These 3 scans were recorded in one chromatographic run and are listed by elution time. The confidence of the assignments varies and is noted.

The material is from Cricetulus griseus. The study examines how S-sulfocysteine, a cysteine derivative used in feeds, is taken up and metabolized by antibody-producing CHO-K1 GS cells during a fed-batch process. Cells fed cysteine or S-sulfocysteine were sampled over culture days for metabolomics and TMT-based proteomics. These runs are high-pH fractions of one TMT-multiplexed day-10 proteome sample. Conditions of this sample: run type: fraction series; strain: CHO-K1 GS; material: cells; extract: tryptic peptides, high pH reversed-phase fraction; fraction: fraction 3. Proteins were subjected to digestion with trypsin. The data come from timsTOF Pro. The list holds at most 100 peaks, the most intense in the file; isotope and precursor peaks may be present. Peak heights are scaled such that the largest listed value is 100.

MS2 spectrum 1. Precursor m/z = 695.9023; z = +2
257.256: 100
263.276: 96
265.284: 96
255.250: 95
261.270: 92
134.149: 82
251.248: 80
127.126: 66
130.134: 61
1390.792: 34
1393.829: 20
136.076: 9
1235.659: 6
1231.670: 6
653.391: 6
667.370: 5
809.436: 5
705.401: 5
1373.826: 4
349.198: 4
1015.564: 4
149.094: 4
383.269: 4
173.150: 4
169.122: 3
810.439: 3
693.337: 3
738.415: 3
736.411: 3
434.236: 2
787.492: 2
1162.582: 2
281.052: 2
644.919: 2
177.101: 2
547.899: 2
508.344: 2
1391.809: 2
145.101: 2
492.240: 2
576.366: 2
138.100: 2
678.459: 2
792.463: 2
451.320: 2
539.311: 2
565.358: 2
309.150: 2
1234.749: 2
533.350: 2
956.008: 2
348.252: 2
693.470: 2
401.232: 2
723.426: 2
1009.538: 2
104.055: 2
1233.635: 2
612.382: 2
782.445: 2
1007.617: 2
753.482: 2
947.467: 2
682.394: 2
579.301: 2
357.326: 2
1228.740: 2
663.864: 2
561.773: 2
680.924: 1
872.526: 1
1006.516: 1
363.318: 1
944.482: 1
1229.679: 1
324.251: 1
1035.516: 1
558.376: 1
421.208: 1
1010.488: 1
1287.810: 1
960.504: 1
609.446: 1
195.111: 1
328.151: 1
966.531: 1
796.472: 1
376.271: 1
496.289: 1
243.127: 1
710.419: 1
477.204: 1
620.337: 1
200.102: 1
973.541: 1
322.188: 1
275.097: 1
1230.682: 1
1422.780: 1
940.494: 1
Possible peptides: {"[TMTpro]-AYQAAMK[TMTpro]": 0.55, "something unlisted": 0.45}
Observed mass: 1389.790 Da
Matched peaks: 104.055 -> imm(M); 127.126 -> tag reporter; 130.134 -> tag reporter; 134.149 -> tag reporter; 136.076 -> imm(Y); 348.252 -> a1; 451.320 -> y1; 539.311 -> b2; 653.391 -> y3; 667.370 -> b3; 710.419 -> a4; 738.415 -> b4; 809.436 -> b5; 810.439 -> b5 isotope; 940.494 -> b6; 1015.564 -> y6; 1390.792 -> p

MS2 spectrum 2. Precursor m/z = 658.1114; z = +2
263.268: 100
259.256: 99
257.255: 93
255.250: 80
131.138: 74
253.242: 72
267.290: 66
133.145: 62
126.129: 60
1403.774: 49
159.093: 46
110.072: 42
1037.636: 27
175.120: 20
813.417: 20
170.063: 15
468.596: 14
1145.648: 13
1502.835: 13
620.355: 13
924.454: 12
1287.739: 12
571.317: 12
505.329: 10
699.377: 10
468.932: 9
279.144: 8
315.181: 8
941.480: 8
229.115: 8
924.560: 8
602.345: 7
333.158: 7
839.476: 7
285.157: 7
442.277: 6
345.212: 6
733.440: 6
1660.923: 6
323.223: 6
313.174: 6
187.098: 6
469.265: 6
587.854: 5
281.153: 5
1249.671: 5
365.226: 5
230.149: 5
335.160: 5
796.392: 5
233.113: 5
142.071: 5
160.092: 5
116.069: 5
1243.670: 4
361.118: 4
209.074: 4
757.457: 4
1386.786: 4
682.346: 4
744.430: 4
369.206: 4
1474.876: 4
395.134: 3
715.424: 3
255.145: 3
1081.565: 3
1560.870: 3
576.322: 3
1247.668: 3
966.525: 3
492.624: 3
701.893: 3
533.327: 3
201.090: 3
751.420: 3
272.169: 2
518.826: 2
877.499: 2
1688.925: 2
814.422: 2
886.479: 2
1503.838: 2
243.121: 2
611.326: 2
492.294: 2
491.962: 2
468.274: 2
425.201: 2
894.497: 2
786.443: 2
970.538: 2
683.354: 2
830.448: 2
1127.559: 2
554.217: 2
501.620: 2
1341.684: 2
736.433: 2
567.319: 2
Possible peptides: unknown
Observed mass: 1314.208 Da

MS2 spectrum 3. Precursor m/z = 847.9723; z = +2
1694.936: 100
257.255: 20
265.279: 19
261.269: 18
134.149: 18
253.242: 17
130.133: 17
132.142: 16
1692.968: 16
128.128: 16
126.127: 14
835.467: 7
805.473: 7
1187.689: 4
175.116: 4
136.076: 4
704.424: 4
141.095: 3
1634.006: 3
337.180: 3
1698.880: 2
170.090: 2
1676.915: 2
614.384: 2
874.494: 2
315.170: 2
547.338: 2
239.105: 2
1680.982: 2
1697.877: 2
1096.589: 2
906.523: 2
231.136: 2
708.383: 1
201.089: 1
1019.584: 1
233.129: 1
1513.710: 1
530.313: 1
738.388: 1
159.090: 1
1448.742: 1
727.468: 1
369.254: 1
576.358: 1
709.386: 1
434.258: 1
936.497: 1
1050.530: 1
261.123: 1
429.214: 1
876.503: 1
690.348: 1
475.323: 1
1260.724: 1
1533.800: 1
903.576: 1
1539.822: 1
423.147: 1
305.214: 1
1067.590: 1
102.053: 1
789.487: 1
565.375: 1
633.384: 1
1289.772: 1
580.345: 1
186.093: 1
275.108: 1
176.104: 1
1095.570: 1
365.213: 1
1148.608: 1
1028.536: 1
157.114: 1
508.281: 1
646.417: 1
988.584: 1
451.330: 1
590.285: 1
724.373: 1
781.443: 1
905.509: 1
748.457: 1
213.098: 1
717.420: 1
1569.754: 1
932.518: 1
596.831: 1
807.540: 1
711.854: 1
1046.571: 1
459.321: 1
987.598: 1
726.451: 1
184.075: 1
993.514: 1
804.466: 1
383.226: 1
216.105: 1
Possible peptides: {"[TMTpro]-ELVNNLAEIYGR": 0.45, "something unlisted": 0.55}
Observed mass: 1693.930 Da
Matched peaks: 126.127 -> tag reporter; 128.128 -> tag reporter; 130.133 -> tag reporter; 132.142 -> tag reporter; 134.149 -> tag reporter; 136.076 -> imm(Y); 175.116 -> y1; 305.214 -> cleaved tag; 434.258 -> b1; 508.281 -> y4; 547.338 -> b2; 646.417 -> b3; 690.348 -> y6-H2O; 874.494 -> b5; 987.598 -> b6; 1148.608 -> y10; 1694.936 -> p
Probably mixed in: [TMTpro]-AVTGAMPYPYPALTPEQK[TMTpro] [z=3] - 475.323 -> b2; 704.424 -> b5; 805.473 -> y4; 835.467 -> b6; 906.523 -> y5; 932.518 -> b7; 1187.689 -> y8